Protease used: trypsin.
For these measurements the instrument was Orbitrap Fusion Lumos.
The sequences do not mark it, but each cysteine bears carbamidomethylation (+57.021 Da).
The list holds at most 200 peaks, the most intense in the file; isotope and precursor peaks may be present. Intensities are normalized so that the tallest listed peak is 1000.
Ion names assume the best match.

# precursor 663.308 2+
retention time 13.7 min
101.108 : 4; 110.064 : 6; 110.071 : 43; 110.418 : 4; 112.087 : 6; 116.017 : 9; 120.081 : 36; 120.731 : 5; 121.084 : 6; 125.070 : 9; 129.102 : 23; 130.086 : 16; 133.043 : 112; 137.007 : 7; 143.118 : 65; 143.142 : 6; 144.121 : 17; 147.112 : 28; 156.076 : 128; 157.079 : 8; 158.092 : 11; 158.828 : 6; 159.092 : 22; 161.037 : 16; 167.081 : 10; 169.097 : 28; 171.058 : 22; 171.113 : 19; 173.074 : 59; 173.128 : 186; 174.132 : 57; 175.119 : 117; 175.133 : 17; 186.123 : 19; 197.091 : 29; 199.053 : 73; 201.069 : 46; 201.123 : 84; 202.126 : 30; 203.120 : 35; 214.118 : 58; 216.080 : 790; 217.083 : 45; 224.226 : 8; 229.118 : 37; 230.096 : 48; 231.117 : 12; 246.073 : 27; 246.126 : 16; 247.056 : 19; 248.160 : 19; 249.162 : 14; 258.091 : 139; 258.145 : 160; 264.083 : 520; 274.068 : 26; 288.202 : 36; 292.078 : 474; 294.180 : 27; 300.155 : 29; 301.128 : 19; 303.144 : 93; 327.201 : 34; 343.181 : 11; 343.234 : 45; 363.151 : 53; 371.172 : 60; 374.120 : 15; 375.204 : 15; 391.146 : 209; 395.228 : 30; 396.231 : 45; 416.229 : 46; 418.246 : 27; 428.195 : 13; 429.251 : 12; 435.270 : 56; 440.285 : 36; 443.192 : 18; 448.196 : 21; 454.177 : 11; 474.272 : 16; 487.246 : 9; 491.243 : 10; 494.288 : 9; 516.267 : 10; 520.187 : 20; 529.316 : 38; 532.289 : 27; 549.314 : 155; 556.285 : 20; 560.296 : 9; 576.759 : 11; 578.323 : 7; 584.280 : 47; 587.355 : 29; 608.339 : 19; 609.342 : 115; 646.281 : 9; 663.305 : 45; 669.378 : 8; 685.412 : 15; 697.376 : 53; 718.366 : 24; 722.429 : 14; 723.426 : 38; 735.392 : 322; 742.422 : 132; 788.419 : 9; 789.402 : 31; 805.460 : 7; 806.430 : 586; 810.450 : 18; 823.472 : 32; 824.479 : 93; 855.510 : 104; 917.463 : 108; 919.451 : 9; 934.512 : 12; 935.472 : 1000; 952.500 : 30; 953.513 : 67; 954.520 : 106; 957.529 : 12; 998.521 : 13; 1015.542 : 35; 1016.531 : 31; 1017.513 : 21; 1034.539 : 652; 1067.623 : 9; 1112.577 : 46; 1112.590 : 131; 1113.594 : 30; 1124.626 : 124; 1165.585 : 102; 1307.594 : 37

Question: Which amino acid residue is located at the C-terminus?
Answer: Arginine, symbol R.

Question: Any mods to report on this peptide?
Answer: Nope.

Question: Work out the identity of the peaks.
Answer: 175.12 = y1, 288.20 = y2, 435.27 = y3, 549.31 = y4, 735.39 = y5, 806.43 = y6, 935.47 = y7, 1034.54 = y8, 1165.59 = y9, 292.08 = b2, 391.15 = b3, 520.19 = b4, 158.09 = y1-NH3, 418.25 = y3-NH3, 532.29 = y4-NH3, 718.37 = y5-NH3, 789.40 = y6-NH3, 917.46 = y7-H2O, 1016.53 = y8-H2O, 1017.51 = y8-NH3, 274.07 = b2-H2O, 133.04 = a1, 264.08 = a2, 363.15 = a3, 663.31 = parent++, 201.12 = int. VE-CO, 203.12 = int. MV-CO, 229.12 = int. VE, 231.12 = int. MV, 300.16 = int. VEA, 301.13 = int. WN, 375.20 = int. NFL, 448.20 = int. WNF, 112.09 = Imm-R-NH3, 120.08 = Imm-F, 159.09 = Imm-W, 121.08 = Imm-F M+1, 202.13 = int. VE-CO M+1

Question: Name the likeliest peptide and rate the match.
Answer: CMVEAWNFLR (near certain, 99%)